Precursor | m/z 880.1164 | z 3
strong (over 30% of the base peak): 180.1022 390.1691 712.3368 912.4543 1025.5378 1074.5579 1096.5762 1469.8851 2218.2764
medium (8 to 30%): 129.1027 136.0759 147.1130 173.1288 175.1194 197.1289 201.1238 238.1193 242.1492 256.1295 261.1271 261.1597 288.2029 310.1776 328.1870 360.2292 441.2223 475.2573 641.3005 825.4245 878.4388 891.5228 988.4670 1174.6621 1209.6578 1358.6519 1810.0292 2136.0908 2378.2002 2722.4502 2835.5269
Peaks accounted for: 173.13: LS-CO internal, 175.12: y1, 197.13: b2-CH4SO, 201.12: LS internal, 242.15: LQ internal, 261.13: b2, 390.17: b3, 441.22: y3, 641.30: y5, 712.34: y6, 825.42: y7, 912.45: y8, 988.47: b8, 1025.54: y9, 1096.58: y10, 1209.66: y11, 1358.65: b11, 2136.09: y19
ID: LM(ox)ELEDLQLQEALALSIAAEHER
ID confidence: confident
Modifications: oxidation on M2
Elemental formula: C113H188N30O40S
Theoretical neutral mass: 2637.3320 Da
Precursor mass error: -1.7 ppm
Matched intensity: 47%
Backbone bonds with an ion: 14 of 22
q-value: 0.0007
From protein: Cilia- and flagella-associated protein 36 (Tb10.70.1130, Q38B23)
Protein positions: 162-184
Protein's organism: Trypanosoma brucei
Observed mass: 2637.327 Da
Order not fixed by the main ion series: L1-M2, E5-Q8, L9-E11, A19-E20, H21-E22

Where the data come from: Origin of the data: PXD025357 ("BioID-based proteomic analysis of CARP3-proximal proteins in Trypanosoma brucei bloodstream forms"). The analysed material came from Trypanosoma brucei. Recorded for this sample: material: cells; time: bloodstream form. The peptides come from proteins digested with trypsin. Acquisition was done on Q Exactive. Processing: isotope clusters collapsed and converted to charge 1; other peaks left as measured.